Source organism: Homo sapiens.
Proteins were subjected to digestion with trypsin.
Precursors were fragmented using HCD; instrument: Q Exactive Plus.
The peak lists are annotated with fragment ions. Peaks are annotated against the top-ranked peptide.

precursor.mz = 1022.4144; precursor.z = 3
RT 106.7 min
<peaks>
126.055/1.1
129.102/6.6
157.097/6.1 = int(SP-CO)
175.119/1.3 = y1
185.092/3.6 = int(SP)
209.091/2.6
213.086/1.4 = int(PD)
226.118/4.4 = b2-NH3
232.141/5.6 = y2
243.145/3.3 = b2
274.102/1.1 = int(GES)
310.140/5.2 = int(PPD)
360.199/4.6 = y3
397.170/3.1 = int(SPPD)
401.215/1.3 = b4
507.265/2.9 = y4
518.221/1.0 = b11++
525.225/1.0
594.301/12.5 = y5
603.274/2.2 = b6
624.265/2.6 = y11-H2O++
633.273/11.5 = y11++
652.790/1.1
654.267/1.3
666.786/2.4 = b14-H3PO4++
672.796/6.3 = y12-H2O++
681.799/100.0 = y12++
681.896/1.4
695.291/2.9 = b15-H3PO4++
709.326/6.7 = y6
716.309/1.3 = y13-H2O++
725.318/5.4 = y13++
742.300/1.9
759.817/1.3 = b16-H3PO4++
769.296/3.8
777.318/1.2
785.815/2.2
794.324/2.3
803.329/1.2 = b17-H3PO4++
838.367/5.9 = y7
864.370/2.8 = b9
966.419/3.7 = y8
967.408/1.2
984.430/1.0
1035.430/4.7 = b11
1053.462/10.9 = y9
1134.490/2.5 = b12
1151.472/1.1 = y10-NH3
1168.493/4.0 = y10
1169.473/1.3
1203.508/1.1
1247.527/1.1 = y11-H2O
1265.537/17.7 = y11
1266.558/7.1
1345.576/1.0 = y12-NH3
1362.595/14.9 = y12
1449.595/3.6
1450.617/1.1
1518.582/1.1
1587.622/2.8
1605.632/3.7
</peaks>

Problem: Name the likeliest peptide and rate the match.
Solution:
- NKGTSDSSSGNVS[Phospho]EGESPPDSQEDSFQGR (98%)